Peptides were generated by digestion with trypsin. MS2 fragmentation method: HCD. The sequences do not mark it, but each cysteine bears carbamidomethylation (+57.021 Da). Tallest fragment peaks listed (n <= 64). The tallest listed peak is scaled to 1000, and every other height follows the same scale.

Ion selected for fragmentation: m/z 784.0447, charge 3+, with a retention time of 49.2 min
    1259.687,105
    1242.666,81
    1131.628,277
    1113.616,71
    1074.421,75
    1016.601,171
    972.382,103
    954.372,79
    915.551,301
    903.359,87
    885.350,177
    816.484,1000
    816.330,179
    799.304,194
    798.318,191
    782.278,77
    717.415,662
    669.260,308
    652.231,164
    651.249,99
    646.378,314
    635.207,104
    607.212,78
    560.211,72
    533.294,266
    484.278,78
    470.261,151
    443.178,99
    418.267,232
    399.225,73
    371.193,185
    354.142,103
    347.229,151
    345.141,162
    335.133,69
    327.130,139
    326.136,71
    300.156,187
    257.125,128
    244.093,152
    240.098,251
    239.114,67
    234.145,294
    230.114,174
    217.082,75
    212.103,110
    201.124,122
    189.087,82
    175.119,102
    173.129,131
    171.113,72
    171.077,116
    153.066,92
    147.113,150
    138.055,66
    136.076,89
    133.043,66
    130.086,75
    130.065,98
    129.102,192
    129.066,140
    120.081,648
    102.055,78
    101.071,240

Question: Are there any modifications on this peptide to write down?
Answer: Yes, record cyclisation to pyroglutamate on the N-terminus.

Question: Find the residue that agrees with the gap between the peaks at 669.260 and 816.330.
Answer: Gap of 147.070 observed, consistent with residue mass 147.068 for phenylalanine (F).

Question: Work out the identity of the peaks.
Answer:
| m/z | ion |
|---|---|
| 101.07 | Q immonium |
| 120.08 | F immonium |
| 129.10 | y1-H2O |
| 130.09 | y1-NH3 |
| 147.11 | y1 |
| 171.08 | int(ST-H2O) |
| 171.11 | int(VA) |
| 189.09 | int(ST) |
| 201.12 | y4-NH3(2+) |
| 212.10 | a2 |
| 217.08 | int(DT) |
| 230.11 | int(TQ) |
| 234.15 | y2 |
| 240.10 | b2 |
| 244.09 | int(QD) |
| 300.16 | int(ALD) |
| 327.13 | int(TQD-H2O) |
| 345.14 | int(TQD) |
| 347.23 | y3 |
| 354.14 | b3 |
| 371.19 | int(ALDA) |
| 399.23 | int(VALD) |
| 418.27 | y4 |
| 533.29 | y5 |
| 646.38 | y6 |
| 651.25 | b7-H2O |
| 652.23 | b7-NH3 |
| 669.26 | b7 |
| 717.42 | y7 |
| 798.32 | b8-H2O |
| 799.30 | b8-NH3 |
| 816.33 | b8 |
| 816.48 | y8 |
| 885.35 | b9-H2O |
| 903.36 | b9 |
| 915.55 | y9 |
| 972.38 | b10-H2O |
| 1016.60 | y10 |
| 1074.42 | b11-NH3 |
| 1113.62 | y11-H2O |
| 1131.63 | y11 |
| 1242.67 | y12-NH3 |
| 1259.69 | y12 |

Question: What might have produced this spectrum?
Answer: [-17.0265]-QQNSNGGFSSTQDTVVALDALSK (near certain)

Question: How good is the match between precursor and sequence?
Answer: m/z calculated: 784.0434. Resulting error: +1.6 ppm.

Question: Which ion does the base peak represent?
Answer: The ion y8 accounts for m/z 816.484: the last 8 residues (VALDALSK), charge 1+.